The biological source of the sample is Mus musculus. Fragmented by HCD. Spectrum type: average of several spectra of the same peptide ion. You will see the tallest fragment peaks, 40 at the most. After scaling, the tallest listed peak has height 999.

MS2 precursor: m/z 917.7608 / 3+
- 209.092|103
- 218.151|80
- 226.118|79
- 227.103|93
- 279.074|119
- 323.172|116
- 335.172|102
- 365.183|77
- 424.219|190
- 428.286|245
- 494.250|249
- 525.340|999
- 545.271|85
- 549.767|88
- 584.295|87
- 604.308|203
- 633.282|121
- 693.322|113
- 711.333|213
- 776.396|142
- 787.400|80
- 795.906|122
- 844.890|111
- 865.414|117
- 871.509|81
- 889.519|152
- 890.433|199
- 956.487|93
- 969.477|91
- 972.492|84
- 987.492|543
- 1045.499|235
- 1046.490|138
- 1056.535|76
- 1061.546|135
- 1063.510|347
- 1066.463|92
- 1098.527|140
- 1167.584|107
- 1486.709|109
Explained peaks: 209.092 (PE-18 internal) | 218.151 (y2) | 226.118 (PQ internal) | 227.103 (PE internal) | 279.074 (PT(ph) internal) | 323.172 (PPQ internal) | 424.219 (TPPQ internal) | 428.286 (y4) | 494.250 (y9(2+)) | 525.340 (y5) | 584.295 (y11-98(2+)) | 633.282 (y11(2+)) | 693.322 (b7-18) | 711.333 (b7) | 795.906 (y15-98(2+)) | 844.890 (y15(2+)) | 865.414 (b9) | 889.519 (y9-98) | 890.433 (y8) | 969.477 (y9-18) | 987.492 (y9) | 1045.499 (b11-18) | 1046.490 (b11-17) | 1063.510 (b11) | 1167.584 (y11-98) | 1486.709 (b15)
Sequences that fit:
- LGEQGPEPGPTPPQTPT(ph)PPST(ph)PPLAK (55%)
- LGEQGPEPGPTPPQTPT(ph)PPS(ph)TPPLAK (30%)
- another sequence or form (15%)
Protein match: Rho GTPase-activating protein 17 (Arhgap17, Q3UIA2); Taxon: Mus musculus